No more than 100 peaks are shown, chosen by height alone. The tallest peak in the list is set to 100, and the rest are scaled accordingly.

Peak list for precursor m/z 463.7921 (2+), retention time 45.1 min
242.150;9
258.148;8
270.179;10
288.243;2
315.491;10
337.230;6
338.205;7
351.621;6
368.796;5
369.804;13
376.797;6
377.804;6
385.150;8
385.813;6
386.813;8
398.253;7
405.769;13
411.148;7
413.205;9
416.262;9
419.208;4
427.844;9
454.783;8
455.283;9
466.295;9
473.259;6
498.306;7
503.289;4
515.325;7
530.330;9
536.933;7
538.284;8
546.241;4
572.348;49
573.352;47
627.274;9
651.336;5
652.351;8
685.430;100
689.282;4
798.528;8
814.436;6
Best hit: QILGVQLR (0.99)
PTMs: none | Calculated monoisotopic mass: 925.5709 Da | Precursor mass error: -1.4 ppm | Explained intensity: 49% | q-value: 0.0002 | Protein: Hexosyltransferase (B3GNT3, A4IFK5) | Protein positions: 135-142 | Species: Bos taurus
Assigned peaks: [(685.43, "y6"), (572.35, "y5"), (270.18, "internal LGV"), (416.26, "y3"), (242.15, "b2"), (455.28, "parent-NH3++"), (454.78, "parent-H2O++"), (798.53, "y7"), (338.21, "b3-NH3"), (498.31, "y4-NH3"), (515.33, "y4"), (398.25, "y3-H2O"), (337.23, "b3-H2O")]

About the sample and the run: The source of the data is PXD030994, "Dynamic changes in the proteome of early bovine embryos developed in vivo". Sample: Bos taurus. Protein cleavage by trypsin. Data were collected on timsTOF Pro.